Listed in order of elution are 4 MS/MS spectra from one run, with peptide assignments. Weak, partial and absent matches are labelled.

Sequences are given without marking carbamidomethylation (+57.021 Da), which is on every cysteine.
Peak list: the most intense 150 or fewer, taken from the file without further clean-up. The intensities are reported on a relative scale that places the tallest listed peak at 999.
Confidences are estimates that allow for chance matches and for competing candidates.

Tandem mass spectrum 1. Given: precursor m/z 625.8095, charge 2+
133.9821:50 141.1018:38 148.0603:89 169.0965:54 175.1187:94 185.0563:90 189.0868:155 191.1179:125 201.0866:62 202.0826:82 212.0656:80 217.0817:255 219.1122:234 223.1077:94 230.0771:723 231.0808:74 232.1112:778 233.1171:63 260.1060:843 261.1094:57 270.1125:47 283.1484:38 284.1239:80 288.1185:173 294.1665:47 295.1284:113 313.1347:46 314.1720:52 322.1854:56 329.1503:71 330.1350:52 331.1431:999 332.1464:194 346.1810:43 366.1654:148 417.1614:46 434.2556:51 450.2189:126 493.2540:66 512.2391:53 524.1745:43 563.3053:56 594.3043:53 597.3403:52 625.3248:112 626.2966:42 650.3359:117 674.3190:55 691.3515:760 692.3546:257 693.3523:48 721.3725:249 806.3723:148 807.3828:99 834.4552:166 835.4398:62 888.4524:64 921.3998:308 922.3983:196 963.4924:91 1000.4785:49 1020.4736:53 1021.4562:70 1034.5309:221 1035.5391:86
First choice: SEAELASTLSDK
P(correct): 98%
Also possible: n/a
Molecular formula: C51H87N13O23; Explained intensity: 17%; Cleavages seen: 6 of 11
Fragment assignments: 563.31 y5+, 650.34 y6+, 721.37 y7+, 834.46 y8+, 963.49 y9+, 1034.53 y10+, 217.08 b2+, 288.12 b3+, 417.16 b4+, 512.24 b5-H2O+, 189.09 a2+, 1035.54 y10+ M+1
Looks chimeric with: DNVDDPTGNFR/2 at m/z 625.27, with 175.12 y1+, 230.08 b2+, 322.19 y2+, 493.25 y4+, 691.35 y6+, 921.40 y8+, 1020.47 y9+

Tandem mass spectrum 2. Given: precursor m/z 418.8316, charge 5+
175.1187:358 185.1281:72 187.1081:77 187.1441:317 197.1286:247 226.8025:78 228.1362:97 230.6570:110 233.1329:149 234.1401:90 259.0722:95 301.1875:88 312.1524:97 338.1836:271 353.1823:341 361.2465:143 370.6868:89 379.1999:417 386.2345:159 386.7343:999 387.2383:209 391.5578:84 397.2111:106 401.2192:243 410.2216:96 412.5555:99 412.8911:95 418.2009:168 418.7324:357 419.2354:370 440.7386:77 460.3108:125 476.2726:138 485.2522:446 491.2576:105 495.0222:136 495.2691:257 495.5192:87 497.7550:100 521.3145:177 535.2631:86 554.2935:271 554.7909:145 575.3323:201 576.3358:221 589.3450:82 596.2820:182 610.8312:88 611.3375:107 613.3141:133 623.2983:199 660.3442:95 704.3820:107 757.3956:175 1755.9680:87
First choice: LDSGKELHINIIPNKQDR
P(correct): 45%
Also possible: LDSGKELHINLIPNKQDR, probability 45%
Fragment assignments (best match): 175.12 y1+, 660.34 y5+, 757.40 y6+, 379.20 y6++, 554.29 b10++, 610.83 b11++, 370.69 y6-NH3++, 554.79 b10++ M+1, 611.34 b11++ M+1

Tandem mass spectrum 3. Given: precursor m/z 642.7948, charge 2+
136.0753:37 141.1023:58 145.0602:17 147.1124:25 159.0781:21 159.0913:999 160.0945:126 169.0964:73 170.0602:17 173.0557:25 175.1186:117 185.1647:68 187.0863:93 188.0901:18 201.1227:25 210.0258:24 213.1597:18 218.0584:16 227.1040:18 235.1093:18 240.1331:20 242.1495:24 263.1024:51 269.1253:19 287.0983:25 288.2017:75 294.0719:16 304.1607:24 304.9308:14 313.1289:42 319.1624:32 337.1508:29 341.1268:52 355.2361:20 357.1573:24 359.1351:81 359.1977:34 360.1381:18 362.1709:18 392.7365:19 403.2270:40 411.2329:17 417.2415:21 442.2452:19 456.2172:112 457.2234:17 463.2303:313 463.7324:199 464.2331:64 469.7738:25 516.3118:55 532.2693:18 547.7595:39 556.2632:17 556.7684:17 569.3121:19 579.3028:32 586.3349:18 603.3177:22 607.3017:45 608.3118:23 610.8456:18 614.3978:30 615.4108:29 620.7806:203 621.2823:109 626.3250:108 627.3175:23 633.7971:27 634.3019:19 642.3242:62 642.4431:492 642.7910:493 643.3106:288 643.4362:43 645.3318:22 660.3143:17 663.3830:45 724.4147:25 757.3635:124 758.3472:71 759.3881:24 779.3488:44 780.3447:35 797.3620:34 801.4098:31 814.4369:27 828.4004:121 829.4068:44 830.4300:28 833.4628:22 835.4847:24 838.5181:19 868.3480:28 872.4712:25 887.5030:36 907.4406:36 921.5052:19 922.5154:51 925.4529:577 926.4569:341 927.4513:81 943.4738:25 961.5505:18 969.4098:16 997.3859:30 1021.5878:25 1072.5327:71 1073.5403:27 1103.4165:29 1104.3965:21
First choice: DGWPAMGIHGDK isolated at M+1
P(correct): 90%
Also possible: n/a
Molecular formula: C56H82N16O17S; Explained intensity: 48%; Cleavages seen: 8 of 11
Fragment assignments: 147.11 y1+, 319.16 y3+, 456.22 y4+, 626.33 y6+, 757.36 y7+, 828.40 y8+, 925.45 y9+, 463.23 y9++, 556.26 y10++, 173.06 b2+, 359.14 b3+, 907.44 y9-H2O+, 547.76 y10-NH3++, 341.13 b3-H2O+, 145.06 a2+, 141.10 internal-PA-CO, 169.10 internal-PA, 357.16 internal-PAMG, 607.30 internal-PAMGIH, 159.09 imm. W, 160.09 imm. W M+1, 360.14 b3+ M+1, 457.22 y4+ M+1, 463.73 y9++ M+1, 464.23 y9++ M+2, 556.77 y10++ M+1, 829.41 y8+ M+1, 926.46 y9+ M+1
Looks chimeric with: LRDEEDDDDCFIVER/3 at m/z 642.61, with 175.12 y1+, 304.16 y2+, 403.23 y3+, 516.31 y4+, 663.38 y5+, 1103.42 b9+

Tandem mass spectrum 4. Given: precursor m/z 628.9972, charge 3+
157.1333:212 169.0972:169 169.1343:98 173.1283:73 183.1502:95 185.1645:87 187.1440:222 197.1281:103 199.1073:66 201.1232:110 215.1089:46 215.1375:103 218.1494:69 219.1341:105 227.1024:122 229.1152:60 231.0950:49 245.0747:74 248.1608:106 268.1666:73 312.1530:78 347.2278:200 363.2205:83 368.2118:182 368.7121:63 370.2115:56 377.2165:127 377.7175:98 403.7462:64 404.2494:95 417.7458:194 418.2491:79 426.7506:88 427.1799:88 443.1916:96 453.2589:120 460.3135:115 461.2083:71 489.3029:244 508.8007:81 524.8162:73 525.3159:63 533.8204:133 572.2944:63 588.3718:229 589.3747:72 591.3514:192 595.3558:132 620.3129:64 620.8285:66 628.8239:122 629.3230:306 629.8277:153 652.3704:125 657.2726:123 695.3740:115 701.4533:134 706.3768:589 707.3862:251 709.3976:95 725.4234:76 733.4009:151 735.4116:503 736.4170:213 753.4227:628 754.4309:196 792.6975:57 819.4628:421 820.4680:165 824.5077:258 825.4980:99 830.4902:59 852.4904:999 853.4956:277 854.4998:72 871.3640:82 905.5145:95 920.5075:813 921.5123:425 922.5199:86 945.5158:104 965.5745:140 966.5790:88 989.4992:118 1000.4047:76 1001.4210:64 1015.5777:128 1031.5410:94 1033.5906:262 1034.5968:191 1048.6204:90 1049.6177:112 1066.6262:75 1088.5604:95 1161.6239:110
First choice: ALPVDDTEVDELVLQTK
P(correct): 90%
Also possible: n/a
Molecular formula: C82H137N19O31; Explained intensity: 8%; Cleavages seen: 6 of 16
Fragment assignments: 248.16 y2+, 489.30 y4+, 588.37 y5+, 701.45 y6+, 830.49 y7+, 945.52 y8+, 157.13 a2+, 589.37 y5+ M+1
Looks chimeric with: VRIPEGTVLTLDMLTVK/3 at m/z 629.03, with 347.23 y3+, 460.31 y4+, 591.35 y5+, 595.36 b5+, 706.38 y6+, 753.42 b7+, 819.46 y7+, 852.49 b8+, 920.51 y8+, 965.57 b9+, 1033.59 y9+, 1066.63 b10+

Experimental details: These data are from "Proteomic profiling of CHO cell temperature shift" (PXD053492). Sample species: Cricetulus griseus. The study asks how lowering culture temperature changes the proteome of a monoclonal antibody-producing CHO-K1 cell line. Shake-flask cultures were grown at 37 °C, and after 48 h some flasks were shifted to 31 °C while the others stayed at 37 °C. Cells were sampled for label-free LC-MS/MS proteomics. Sample conditions: strain: CHO-K1 (monoclonal antibody producing); material: cells; medium: SFM-II; treatment: 37 °C (no shift). Digestion: trypsin. Spectra were acquired by HCD fragmentation; the instrument was Orbitrap Eclipse.